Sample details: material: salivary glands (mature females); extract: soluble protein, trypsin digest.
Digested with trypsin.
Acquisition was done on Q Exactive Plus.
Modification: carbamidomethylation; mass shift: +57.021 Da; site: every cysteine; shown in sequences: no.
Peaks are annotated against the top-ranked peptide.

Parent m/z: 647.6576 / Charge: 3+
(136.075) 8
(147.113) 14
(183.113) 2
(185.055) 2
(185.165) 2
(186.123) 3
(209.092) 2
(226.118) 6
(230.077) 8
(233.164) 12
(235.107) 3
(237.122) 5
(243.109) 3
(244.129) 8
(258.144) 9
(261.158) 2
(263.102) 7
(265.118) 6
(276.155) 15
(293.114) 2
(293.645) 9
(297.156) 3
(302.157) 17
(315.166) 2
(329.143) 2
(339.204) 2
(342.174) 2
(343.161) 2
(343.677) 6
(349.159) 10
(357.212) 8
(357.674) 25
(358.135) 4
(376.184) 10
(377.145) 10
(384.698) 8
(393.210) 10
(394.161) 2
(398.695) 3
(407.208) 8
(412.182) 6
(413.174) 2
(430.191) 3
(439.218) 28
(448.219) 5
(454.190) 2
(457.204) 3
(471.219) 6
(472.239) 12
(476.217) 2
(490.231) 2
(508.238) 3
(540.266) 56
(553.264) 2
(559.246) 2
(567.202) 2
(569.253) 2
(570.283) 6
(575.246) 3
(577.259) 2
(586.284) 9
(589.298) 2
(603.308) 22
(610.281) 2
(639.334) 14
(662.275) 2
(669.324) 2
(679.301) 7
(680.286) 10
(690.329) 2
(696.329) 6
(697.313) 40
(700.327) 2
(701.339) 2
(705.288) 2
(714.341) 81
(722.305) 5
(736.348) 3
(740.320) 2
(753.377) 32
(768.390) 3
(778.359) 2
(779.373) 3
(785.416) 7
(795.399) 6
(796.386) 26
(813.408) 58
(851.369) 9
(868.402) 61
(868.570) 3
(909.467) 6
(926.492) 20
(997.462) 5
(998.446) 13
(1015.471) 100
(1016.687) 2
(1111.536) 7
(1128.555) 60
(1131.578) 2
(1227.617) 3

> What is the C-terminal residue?
The residue is lysine (K).

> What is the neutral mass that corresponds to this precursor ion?
1939.951 Da, the result of (m/z minus 1.00728) times 3.

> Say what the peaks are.
136.075 Imm-Y; 147.113 y(1); 226.118 b(2)-18; 230.077 DN internal; 233.164 LF-28 internal; 235.107 FD-28 internal; 237.122 TY-28 internal; 243.109 NQ internal; 244.129 b(2); 258.144 y(2)-18; 261.158 LF internal; 263.102 FD internal; 265.118 TY internal; 276.155 y(2); 293.114 YE internal; 293.645 b(5)^2; 297.156 NVT-18 internal; 315.166 NVT internal; 329.143 DNV internal; 339.204 b(3)-18; 342.174 NQV internal; 343.161 LDN internal; 349.159 b(6)-17^2; 357.212 b(3); 357.674 b(6)^2; 358.135 DNQ internal; 376.184 LFD internal; 377.145 FDN internal; 394.161 TYE internal; 398.695 b(7)-17^2; 407.208 b(7)^2; 430.191 DNVT internal; 439.218 y(3); 457.204 DNQV internal; 471.219 LDNQ internal; 472.239 b(4); 490.231 LFDN internal; 508.238 y(8)^2; 540.266 y(4); 569.253 b(5)-17; 586.284 b(5); 639.334 y(5); 696.329 b(6)-18; 697.313 b(6)-17; 714.341 b(6); 736.348 y(6)-17; 753.377 y(6); 785.416 a(7); 795.399 b(7)-18; 796.386 b(7)-17; 813.408 b(7); 851.369 y(7)-17; 868.402 y(7); 909.467 b(8)-17; 926.492 b(8); 997.462 y(8)-18; 998.446 y(8)-17; 1015.471 y(8); 1111.536 y(9)-17; 1128.555 y(9); 1227.617 y(10)

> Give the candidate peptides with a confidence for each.
DKLDNQVLFDNVTYEK
Confidence in the match: 99%

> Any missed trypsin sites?
1: after K2.

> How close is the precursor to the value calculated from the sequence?
Since the calculated m/z is 647.6582, the error works out to -0.9 ppm.

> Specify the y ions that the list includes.
y1, y2, y3, y4, y5, y6, y7, y8, y9 and y10.